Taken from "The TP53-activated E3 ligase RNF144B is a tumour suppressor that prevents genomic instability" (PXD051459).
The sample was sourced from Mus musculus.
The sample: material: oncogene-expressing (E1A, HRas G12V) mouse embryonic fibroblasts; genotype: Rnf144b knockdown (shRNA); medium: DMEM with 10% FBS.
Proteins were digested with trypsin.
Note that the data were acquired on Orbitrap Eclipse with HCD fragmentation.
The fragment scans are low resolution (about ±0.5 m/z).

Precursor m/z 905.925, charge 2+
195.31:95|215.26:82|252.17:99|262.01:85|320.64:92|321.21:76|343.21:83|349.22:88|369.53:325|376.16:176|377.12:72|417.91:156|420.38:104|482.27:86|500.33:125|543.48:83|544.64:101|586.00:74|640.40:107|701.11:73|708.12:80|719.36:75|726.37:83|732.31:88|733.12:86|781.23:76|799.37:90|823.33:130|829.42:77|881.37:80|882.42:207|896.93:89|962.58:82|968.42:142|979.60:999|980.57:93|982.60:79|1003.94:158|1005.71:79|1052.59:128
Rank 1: AGDC[+57.0215]TVDIPGC[+57.0215]LLYTR [weak]
Precursor neutral mass: 1809.835 Da
Assignments:
376.16	a4
586.00	b6-H2O
701.11	b7-H2O
719.36	b7
882.42	y7
896.93	parent-H2O++
962.58	y8-NH3
968.42	b10-H2O
979.60	y8
980.57	y8 isotope